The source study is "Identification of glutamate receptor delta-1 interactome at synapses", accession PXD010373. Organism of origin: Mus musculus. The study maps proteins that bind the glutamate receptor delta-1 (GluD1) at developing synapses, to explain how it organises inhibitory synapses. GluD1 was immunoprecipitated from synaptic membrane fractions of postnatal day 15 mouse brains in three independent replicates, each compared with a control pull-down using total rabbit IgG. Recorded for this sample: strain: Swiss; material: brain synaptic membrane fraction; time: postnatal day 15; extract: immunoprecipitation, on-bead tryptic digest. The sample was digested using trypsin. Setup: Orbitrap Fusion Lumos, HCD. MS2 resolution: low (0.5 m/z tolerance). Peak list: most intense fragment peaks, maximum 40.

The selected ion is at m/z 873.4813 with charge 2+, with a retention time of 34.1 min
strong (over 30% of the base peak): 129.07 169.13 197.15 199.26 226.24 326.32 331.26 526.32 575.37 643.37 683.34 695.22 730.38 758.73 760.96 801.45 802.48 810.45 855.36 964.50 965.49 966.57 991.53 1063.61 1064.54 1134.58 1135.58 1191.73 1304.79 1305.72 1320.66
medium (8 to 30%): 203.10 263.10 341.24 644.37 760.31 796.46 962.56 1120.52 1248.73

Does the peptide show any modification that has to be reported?
No modifications to list.

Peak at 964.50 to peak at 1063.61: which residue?
Measured gap 99.11 versus residue mass 99.07: a match to valine (V).

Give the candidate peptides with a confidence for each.
LLSQGLAVYASPENRK (prob. 99%)

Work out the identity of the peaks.
y1-H2O at 129.07, a2 at 199.26, y5 at 643.37, y5 13C at 644.37, b7 at 683.34, y6 at 730.38, y14 2+ at 760.31, y7 at 801.45, y7 13C at 802.48, y8 at 964.50, y9 at 1063.61, y10 at 1134.58, y12 at 1304.79, y12 13C at 1305.72

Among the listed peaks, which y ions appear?
y5, y6, y7, y8, y9, y10, y12 and y14.

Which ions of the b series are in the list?
b7.